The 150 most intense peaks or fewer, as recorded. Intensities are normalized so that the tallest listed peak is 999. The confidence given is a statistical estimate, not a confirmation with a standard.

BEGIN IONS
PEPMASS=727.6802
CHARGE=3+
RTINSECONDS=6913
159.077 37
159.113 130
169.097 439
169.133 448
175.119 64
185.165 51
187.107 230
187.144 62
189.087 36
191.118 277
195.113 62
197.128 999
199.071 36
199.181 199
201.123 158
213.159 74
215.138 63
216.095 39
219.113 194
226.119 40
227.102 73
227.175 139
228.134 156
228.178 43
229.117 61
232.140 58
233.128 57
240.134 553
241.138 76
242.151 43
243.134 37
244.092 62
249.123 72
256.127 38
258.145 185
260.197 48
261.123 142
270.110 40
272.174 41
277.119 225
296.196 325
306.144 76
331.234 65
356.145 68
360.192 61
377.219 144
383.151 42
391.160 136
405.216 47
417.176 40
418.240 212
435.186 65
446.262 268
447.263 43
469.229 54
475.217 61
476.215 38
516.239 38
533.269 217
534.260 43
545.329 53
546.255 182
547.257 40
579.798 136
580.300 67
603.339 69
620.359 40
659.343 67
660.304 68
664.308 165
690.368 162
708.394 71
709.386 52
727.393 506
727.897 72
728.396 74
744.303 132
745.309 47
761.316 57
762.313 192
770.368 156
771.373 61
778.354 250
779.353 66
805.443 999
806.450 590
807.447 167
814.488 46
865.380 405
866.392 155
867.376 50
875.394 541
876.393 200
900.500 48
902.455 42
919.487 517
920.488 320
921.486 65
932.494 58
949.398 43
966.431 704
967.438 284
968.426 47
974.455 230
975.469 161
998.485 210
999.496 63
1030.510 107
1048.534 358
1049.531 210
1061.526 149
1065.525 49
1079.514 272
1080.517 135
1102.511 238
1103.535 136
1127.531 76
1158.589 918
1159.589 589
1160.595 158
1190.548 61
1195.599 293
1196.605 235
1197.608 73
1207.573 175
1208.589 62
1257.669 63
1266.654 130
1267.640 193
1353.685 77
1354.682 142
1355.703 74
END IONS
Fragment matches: y1 at 175.119, y2 at 232.140, y4 at 418.240, y5-NH3 at 516.239, y5 at 533.269, y6 at 664.308, b7-H2O at 744.303, b7-H2O iso1 at 745.309, y7-NH3 at 761.316, b7 at 762.313, y7 at 778.354, y7 iso1 at 779.353, y8 at 865.380, b8 at 875.394, b8 iso1 at 876.393, y9-NH3 at 949.398, y9 at 966.431, y9 iso1 at 967.438, b9 at 974.455, y10 at 1079.514, y10 iso1 at 1080.517, b10 at 1102.511, y11-NH3 at 1190.548, y11 at 1207.573
Sequences that fit:
1) KAC(+57.02)N(+0.98)DATLVQITSNMDSVGR 60%
Precursor neutral mass: 2180.019 Da

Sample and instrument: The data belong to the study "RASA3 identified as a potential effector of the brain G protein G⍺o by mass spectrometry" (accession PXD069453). Species: Mus musculus. Sample conditions: material: whole brain lysate immunoprecipitate; treatment: anti-Gαo IP, GDP; dose: 100 µM nucleotide; extract: gel plug in-gel tryptic digest. For digestion, trypsin was used. The measurements were made on Q Exactive Plus.